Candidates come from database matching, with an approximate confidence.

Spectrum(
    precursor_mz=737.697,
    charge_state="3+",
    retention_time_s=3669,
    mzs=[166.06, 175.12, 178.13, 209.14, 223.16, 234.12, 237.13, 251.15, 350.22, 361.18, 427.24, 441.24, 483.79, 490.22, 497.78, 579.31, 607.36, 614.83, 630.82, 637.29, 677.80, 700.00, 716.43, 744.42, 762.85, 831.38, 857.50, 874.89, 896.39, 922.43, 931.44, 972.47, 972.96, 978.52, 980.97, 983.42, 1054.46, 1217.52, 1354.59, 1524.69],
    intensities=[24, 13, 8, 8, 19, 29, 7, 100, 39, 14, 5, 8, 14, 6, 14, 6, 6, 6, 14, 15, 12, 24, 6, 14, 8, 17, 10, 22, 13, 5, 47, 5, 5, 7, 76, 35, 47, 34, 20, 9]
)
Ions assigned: 175.12: y1, 361.18: y3, 490.22: y4, 637.29: y5, 896.39: y7, 983.42: y8, 1054.46: y9, 1217.52: y10, 1354.59: y11, 677.80: y11++, 1524.69: y13, 762.85: y13++, 831.38: y14++, 874.89: y15++, 931.44: y16++, 980.97: y17++, 700.00: y18+++, 251.15: b2, 350.22: b3, 744.42: b7, 857.50: b8, 497.78: b9++, 614.83: b11++, 922.43: y16-H2O++, 223.16: a2, 209.14: internal-HV-CO, 237.13: internal-HV
Proposed peptide: LHVLSHGLHYASC(cam)VFEGER (99%)
Modified residues: carbamidomethylation on C13; Chemical formula: C98H147N29O28S; Monoisotopic mass: 2210.0691 Da; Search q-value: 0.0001; Order not fixed by the main ion series: C13-V14, G17-E18

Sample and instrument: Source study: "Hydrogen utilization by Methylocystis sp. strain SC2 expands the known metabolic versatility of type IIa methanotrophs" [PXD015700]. The specimen is from Methylocystis hydrogenophila. Sample details: strain: SC2; material: cells. The digesting enzyme was trypsin. The mass spectrometer used for acquisition was Q Exactive.